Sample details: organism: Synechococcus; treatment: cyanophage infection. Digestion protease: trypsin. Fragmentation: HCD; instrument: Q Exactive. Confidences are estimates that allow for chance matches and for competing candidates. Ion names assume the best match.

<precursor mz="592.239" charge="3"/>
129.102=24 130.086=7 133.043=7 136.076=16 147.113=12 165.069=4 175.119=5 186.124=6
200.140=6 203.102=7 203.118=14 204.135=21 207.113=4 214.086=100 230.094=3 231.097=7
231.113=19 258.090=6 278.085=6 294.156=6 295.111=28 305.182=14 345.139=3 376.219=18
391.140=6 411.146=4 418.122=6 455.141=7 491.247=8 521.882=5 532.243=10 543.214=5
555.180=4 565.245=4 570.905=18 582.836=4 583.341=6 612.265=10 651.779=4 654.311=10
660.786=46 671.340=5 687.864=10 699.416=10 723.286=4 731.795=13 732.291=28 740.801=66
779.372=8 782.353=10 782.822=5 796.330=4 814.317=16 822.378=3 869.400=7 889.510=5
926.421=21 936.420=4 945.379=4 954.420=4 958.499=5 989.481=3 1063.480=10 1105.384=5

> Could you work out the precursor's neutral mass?
With 1.00728 as the proton mass, (m/z − 1.00728) × 3 = 1773.695 Da.

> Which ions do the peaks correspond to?
m/z 147.11: y1
m/z 204.14: y2
m/z 305.18: y3
m/z 376.22: y4
m/z 491.25: y5
m/z 654.31: y6
m/z 869.40: y8
m/z 926.42: y9
m/z 1063.48: y10
m/z 532.24: y10++
m/z 612.27: y11++
m/z 660.79: y12++
m/z 740.80: y13++
m/z 814.32: y14++
m/z 543.21: y14+++
m/z 295.11: b2
m/z 455.14: b3
m/z 129.10: y1-H2O
m/z 130.09: y1-NH3
m/z 186.12: y2-H2O
m/z 651.78: y12-H2O++
m/z 731.80: y13-H2O++
m/z 732.29: y13-NH3++
m/z 231.11: b2-CH4SO
m/z 391.14: b3-CH4SO
m/z 570.91: parent-CH4SO+++
m/z 230.09: int(C(cam)P-CO)
m/z 258.09: int(C(cam)P)
m/z 345.14: int(DATG)
m/z 418.12: int(C(cam)PC(cam))
m/z 555.18: int(C(cam)PC(cam)H)
m/z 133.04: Imm-C(cam)
m/z 136.08: Imm-Y

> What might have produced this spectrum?
FM(ox)C(cam)PC(cam)HGSQYDATGK
Probability: 0.99
Could also be: none found